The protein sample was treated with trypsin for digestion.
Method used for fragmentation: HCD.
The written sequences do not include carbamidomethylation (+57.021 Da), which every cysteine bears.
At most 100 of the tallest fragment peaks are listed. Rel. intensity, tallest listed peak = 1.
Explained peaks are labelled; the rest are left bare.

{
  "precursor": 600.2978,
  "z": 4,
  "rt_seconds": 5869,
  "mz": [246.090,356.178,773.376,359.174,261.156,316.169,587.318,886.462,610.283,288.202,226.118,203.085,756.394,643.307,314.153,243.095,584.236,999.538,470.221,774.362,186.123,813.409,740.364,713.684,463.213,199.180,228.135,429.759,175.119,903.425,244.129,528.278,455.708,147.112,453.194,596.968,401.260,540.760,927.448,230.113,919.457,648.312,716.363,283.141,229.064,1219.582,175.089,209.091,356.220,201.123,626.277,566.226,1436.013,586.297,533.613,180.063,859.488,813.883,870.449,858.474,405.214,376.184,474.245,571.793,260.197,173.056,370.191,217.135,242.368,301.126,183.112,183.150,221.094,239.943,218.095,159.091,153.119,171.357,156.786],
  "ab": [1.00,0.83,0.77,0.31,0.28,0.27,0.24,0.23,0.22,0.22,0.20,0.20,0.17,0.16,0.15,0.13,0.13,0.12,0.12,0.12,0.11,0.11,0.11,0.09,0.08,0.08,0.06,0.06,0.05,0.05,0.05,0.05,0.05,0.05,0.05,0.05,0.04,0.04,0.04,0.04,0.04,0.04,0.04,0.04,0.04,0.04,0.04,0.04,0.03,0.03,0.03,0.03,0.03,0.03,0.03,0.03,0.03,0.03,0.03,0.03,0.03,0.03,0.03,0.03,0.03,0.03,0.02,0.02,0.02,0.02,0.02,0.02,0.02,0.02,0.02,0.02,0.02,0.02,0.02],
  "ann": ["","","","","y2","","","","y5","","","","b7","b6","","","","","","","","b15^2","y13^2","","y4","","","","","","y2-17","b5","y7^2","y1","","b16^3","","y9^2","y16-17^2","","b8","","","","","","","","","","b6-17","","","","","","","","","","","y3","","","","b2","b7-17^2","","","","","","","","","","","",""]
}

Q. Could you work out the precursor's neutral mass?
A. The m/z less the proton mass (1.00728), all multiplied by 4, is 2397.162 Da.

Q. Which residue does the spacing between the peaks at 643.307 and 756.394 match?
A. Taking the difference yields 113.087, in agreement with leucine or isoleucine (L/I), residue mass 113.084.

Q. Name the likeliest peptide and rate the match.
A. {"DGNKLDLYGKVDGLHYFSDNK": "99%"}

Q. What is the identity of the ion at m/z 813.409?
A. Peak m/z 813.409 -> b15^2: the first 15 residues (DGNKLDLYGKVDGLH), charge 2+.

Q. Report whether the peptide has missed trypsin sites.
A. Missed sites: 2, after K4 and K10.

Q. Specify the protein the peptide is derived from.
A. Outer membrane porin C (ompC, P06996, Escherichia coli), residues 28 to 48.